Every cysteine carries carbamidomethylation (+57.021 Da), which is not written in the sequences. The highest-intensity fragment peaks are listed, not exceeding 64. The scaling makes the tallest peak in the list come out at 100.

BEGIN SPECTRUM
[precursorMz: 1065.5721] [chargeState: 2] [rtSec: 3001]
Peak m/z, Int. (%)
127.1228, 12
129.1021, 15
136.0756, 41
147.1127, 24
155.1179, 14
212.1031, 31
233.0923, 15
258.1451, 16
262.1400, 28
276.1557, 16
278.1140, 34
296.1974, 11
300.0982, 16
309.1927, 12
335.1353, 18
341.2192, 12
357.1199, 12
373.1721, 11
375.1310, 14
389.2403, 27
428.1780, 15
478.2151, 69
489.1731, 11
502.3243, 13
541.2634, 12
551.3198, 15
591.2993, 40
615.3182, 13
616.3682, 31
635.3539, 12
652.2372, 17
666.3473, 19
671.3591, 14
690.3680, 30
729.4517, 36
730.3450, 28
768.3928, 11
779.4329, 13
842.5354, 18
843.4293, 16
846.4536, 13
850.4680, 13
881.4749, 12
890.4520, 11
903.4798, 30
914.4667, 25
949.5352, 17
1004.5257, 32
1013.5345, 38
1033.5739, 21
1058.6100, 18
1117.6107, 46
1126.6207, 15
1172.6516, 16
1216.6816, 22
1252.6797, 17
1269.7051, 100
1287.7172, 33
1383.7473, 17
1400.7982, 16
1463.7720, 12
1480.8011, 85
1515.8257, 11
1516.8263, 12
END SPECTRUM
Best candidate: [+26.0157]-KAM[+15.9949]LEDIAVLTGGVVISEDK (fair)
Observed mass: 2129.130 Da
Peaks accounted for: 127.12 = a1 | 129.10 = y1-H2O | 147.11 = y1 | 155.12 = b1 | 262.14 = y2 | 309.19 = b3-CH4SO | 373.17 = y3-H2O | 478.22 = y4 | 551.32 = b5-CH4SO | 591.30 = y5 | 615.32 = b5 | 635.35 = y13-H2O++ | 666.35 = b6-CH4SO | 671.36 = b13++ | 690.37 = y6 | 730.35 = b6 | 779.43 = b7-CH4SO | 843.43 = b7 | 846.45 = y8 | 850.47 = b8-CH4SO | 903.48 = y9 | 914.47 = b8 | 949.54 = b9-CH4SO | 1004.53 = y10 | 1013.53 = b9 | 1033.57 = precursor-CH4SO++ | 1117.61 = y11 | 1126.62 = b10 | 1216.68 = y12 | 1269.71 = y13-H2O | 1287.72 = y13 | 1400.80 = y14 | 1515.83 = y15 | 1516.83 = y15 M+1

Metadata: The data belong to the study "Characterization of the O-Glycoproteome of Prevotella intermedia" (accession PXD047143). Taxonomy: Prevotella intermedia ATCC 25611 = DSM 20706. Conditions of this sample: strain: ATCC 25611. Digestion protease: trypsin. The experiment used Orbitrap Fusion Lumos as its mass spectrometer.